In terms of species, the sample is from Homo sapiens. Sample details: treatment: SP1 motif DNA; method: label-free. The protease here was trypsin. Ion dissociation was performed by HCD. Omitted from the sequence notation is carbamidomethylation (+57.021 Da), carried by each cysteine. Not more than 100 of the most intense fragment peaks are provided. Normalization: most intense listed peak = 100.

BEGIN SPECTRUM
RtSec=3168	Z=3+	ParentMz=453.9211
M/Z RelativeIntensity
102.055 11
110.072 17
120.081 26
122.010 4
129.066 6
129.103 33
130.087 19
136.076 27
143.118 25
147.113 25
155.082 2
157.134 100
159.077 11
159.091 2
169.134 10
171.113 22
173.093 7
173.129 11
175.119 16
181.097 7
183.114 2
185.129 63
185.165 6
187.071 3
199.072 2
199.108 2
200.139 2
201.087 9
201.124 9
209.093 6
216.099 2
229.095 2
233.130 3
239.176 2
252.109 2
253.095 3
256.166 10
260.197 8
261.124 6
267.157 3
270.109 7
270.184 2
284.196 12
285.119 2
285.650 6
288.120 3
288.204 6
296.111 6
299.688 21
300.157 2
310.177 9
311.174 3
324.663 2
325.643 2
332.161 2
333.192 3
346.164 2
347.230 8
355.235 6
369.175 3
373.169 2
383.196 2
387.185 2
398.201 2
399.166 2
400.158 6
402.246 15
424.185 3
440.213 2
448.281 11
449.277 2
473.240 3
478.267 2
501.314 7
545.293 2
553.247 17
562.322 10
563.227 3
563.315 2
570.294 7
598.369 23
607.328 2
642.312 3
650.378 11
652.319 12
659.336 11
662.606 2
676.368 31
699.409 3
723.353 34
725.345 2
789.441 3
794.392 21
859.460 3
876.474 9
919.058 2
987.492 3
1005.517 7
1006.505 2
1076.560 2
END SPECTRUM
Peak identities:
imm(E)	102.055
y1-H2O	129.103
y1-NH3	130.087
y1	147.113
a2	157.134
b2	185.129
y2	260.197
AES-H2O internal	270.109
b3	284.196
AES internal	288.120
VAE internal	300.157
y3	347.230
b4	355.235
VAES internal	387.185
y4	448.281
y5-NH3	545.293
y5	562.322
y6-NH3	659.336
y6	676.368
y7	789.441
y8-NH3	859.460
y8	876.474
y9	1005.517
y10	1076.560
Shortlist:
* AIVAESLNNTSIK 99%
Mods: none
Error: +0.7 ppm
Bond coverage: 11 of 12
Protein match: Replication factor C subunit 1 (RFC1, P35251)
Taxon: Homo sapiens
Measured neutral mass: 1358.741 Da